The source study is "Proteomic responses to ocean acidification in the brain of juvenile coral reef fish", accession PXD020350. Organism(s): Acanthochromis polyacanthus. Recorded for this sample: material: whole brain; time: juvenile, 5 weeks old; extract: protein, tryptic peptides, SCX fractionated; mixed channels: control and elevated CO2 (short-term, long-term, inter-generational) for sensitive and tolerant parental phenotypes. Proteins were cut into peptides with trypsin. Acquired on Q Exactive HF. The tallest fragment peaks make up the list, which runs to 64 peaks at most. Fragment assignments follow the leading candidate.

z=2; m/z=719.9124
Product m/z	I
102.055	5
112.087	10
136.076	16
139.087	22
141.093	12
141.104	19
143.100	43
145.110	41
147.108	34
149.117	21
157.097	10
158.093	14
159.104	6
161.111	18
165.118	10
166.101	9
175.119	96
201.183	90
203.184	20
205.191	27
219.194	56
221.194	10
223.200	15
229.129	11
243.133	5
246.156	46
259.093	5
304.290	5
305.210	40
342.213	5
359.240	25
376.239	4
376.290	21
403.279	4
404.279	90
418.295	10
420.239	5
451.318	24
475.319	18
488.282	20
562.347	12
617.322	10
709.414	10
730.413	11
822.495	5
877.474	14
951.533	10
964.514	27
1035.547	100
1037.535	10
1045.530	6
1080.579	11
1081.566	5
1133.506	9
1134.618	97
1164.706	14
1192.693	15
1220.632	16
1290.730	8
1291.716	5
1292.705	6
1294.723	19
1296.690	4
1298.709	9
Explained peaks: 175.12 = y1, 246.16 = y2, 359.24 = y3, 488.28 = y4, 617.32 = y5, 730.41 = y6, 877.47 = y7, 964.51 = y8, 1035.55 = y9, 404.28 = b1, 475.32 = b2, 562.35 = b3, 709.41 = b4, 822.50 = b5, 951.53 = b6, 1080.58 = b7, 158.09 = y1-NH3, 229.13 = y2-NH3, 342.21 = y3-NH3, 376.29 = a1, 243.13 = int(LE), 259.09 = int(EE), 102.06 = imm(E), 112.09 = imm(R-NH3), 305.21 = cleaved tag
Match: [iTRAQ8plex]-VASFLEELAR
Confidence: 99%
Chemical formula: C58[13C]7H107N16[15N]O19; Calculated mass: 1437.8134 Da; Error: -2.2 ppm; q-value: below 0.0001; Protein match: Thimet oligopeptidase (A0A3Q1GJK7); Order not shown by the fragments: none